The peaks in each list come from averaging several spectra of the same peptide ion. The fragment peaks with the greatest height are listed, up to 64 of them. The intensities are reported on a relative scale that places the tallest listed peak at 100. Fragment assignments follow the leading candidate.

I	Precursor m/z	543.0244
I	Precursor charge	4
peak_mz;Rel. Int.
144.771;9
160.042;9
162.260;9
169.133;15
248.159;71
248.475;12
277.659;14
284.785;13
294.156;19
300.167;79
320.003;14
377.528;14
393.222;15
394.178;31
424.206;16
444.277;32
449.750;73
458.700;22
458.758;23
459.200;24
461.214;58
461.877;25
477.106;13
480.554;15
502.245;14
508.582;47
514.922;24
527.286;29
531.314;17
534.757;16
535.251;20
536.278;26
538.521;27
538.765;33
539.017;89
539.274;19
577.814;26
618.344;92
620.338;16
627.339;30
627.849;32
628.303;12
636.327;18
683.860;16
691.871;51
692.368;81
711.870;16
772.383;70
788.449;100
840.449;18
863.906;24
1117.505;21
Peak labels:
788.449,y8
618.344,y6
692.368,y13 2+ iso1
449.750,y9-H2O 2+
248.159,y2
461.214,b11 3+
691.871,y13 2+
538.765,prec-NH3 4+
444.277,y4
394.178,b6 2+
527.286,y10 2+
538.521,prec-H2O 4+
577.814,y11 2+
459.200,b7 2+ iso1
514.922,y14 3+
458.758,y9 2+
458.700,b7 2+
294.156,b2
531.314,y5
393.222,b3
First choice: HK[+27.9949]VYAC[+57.0215]EVTHQGLSSPVTK [fairly high, 95%]; else [+27.9949]-HKVYAC[+57.0215]EVTHQGLSSPVTK [very low, 5%]
Modified residues: formylation on K2 and carbamidomethylation on C6
Molecular formula: C94H149N27O30S
Theoretical neutral mass: 2168.0684 Da
Intensity explained: 53%
Backbone bonds with an ion: 13 of 18
Residues the ladder does not order: H1-K2, Y4-A5, G12-L13, P16-V17, T18-K19

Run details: The technique used to fragment the peptides was HCD.